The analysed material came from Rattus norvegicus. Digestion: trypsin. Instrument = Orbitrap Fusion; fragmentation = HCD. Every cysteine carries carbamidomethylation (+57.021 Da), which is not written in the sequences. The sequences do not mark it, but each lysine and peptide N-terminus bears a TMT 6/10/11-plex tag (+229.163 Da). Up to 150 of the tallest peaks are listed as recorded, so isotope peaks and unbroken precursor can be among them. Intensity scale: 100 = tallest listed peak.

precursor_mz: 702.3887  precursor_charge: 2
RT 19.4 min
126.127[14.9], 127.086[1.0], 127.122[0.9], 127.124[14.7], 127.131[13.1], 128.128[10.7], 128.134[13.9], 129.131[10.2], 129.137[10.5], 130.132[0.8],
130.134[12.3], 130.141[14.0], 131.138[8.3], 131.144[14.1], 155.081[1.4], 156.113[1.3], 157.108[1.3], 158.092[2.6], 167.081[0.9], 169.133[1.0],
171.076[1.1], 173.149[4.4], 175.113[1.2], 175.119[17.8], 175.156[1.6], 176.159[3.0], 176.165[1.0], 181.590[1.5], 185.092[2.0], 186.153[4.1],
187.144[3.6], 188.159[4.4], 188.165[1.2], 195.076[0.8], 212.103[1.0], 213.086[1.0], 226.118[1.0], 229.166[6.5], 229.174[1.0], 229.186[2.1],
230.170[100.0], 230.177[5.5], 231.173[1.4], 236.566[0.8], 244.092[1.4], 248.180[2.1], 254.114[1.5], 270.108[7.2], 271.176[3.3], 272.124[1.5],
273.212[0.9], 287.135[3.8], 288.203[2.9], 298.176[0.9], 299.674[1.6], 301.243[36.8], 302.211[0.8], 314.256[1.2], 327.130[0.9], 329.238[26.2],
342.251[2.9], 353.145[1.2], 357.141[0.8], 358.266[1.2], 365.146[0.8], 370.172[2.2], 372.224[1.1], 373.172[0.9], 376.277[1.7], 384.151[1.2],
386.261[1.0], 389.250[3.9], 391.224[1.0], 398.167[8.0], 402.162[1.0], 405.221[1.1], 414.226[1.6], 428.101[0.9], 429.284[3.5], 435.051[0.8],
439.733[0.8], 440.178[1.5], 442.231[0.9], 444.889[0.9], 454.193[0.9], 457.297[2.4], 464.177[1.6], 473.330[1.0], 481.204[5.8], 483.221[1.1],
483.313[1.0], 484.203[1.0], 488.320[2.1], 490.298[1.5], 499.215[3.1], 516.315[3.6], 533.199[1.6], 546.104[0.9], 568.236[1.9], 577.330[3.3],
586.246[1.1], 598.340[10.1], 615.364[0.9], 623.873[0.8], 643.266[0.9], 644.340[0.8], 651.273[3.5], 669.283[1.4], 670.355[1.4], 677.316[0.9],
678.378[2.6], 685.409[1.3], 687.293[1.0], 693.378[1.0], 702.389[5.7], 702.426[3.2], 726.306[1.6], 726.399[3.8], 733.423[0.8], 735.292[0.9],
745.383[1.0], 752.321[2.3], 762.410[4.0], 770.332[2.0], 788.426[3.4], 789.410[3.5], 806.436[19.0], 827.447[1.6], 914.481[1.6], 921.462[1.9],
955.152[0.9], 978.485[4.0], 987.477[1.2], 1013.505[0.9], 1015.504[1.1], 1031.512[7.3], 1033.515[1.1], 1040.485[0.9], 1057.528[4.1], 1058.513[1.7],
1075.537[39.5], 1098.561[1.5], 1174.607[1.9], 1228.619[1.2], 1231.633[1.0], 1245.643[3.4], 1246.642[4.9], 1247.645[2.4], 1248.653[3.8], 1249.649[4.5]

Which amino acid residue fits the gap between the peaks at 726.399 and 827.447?
Measured gap 101.048 versus residue mass 101.048: a match to threonine (T).

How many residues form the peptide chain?
Peptide length = 11 residues.

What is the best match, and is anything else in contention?
VPGDQTSTTIR
P(correct): 99%

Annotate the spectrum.
tag reporter	126.127
int(PG-CO)	127.086
tag reporter	127.122
tag reporter	127.124
tag reporter	127.131
tag reporter	128.128
tag reporter	128.134
tag reporter	129.131
tag reporter	129.137
tag reporter	130.132
tag reporter	130.134
tag reporter	130.141
tag reporter	131.138
tag reporter	131.144
int(PG)	155.081
y1-H2O	157.108
y1-NH3	158.092
y1	175.119
cleaved tag	230.170
cleaved tag M+1	231.173
int(DQ)	244.092
int(PGD)	270.108
y2-NH3	271.176
y2	288.203
a1	301.243
b1	329.238
y3-NH3	372.224
y3	389.250
int(PGDQ)	398.167
int(GDQT)	402.162
b3	483.313
y4	490.298
int(PGDQT)	499.215
y5	577.330
int(PGDQTS)	586.246
b4	598.340
y6	678.378
parent-H2O++	693.378
parent++	702.389
b5	726.399
y7-H2O	788.426
y7-NH3	789.410
y7	806.436
b6	827.447
b7	914.481
y8	921.462
y9	978.485
y10-H2O	1057.528
y10-NH3	1058.513
y10	1075.537
b9-H2O	1098.561

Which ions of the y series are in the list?
y1, y2, y3, y4, y5, y6, y7, y8, y9 and y10.

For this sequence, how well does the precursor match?
Taking 702.3882 as the calculated m/z, the error equals +0.7 ppm.